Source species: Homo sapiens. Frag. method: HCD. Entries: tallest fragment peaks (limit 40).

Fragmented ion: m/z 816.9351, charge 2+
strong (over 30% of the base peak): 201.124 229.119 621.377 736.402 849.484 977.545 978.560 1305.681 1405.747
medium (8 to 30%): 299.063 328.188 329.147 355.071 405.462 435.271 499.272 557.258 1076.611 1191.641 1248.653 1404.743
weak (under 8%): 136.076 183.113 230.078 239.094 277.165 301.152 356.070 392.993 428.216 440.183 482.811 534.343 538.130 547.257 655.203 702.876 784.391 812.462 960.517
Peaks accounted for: 435.27 y3; 534.34 y4; 621.38 y5; 736.40 y6; 849.48 y7; 977.55 y8; 1076.61 y9; 1191.64 y10; 1248.65 y11; 1305.68 y12; 1404.74 y13; 702.88 y13^2; 229.12 b2; 328.19 b3; 557.26 b6; 784.39 b8; 960.52 y8-NH3; 201.12 a2; 230.08 internal GGD; 329.15 internal VGGD; 1405.75 y13 isotope
Sequence: VEVGGDVQLDSVRIF - high
Explained intensity: 78% | From protein: Galectin-7 (LGALS7, P47929) | Location: 122-136 | Neutral mass: 1631.856 Da | Order not fixed by the main ion series: V1-E2, R13-F15